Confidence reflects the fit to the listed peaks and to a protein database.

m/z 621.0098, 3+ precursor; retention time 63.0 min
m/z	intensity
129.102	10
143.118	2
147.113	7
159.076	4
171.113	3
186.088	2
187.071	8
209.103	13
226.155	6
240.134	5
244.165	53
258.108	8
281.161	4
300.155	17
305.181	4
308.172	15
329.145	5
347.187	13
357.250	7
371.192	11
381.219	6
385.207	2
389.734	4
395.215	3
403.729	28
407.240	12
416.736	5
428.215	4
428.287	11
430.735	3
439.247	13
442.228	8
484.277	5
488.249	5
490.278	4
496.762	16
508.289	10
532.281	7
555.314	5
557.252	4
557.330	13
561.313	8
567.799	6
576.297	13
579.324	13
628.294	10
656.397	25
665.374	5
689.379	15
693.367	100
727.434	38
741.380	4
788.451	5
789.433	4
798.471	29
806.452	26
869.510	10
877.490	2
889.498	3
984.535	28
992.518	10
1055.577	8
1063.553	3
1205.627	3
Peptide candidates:
- AHVVTANLADAAAVEALPK, probability 99%
Modified residues: none
Formula: C82H137N23O26
Error: -1.6 ppm
Bond coverage: 17 of 18
Species: Paracoccus denitrificans
Neutral mass: 1860.008 Da
Residues the ladder does not order: A1-H2
Fragment ions: 129.102 [y1-H2O]; 143.118 [int. AV-CO]; 147.113 [y1]; 159.076 [int. AD-CO]; 171.113 [int. AV]; 186.088 [int. AN]; 187.071 [int. AD]; 209.103 [b2]; 226.155 [y2-H2O]; 244.165 [y2]; 258.108 [int. ADA]; 281.161 [b6-H2O^2+]; 300.155 [int. LAD]; 308.172 [b3]; 329.145 [int. ADAA]; 347.187 [b7^2+]; 357.250 [y3]; 371.192 [int. LADA]; 395.215 [b8-NH3^2+]; 403.729 [b8^2+]; 407.240 [b4]; 428.287 [y4]; 430.735 [b9-NH3^2+]; 439.247 [b9^2+]; 488.249 [b10-NH3^2+]; 490.278 [b5-H2O]; 496.762 [b10^2+]; 508.289 [b5]; 532.281 [b11^2+]; 557.330 [y5]; 561.313 [b6-H2O]; 567.799 [b12^2+]; 579.324 [b6]; 656.397 [y6]; 665.374 [a7]; 693.367 [b7]; 727.434 [y7]; 798.471 [y8]; 806.452 [b8]; 869.510 [y9]; 877.490 [b9]; 984.535 [y10]; 992.518 [b10]; 1055.577 [y11]; 1063.553 [b11]; 1205.627 [b13]
Apparently also in the isolation window: EKPGEVAEMTVIGDVTGK [z=3] - 305.181 [y3]; 576.297 [y6]; 689.379 [y7]; 788.451 [y8]; 889.498 [y9]

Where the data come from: Taxon: Paracoccus denitrificans SD1. Sample details: material: cells. The protease here was trypsin. MS instrument: Orbitrap Exploris 480 | fragmentation: HCD.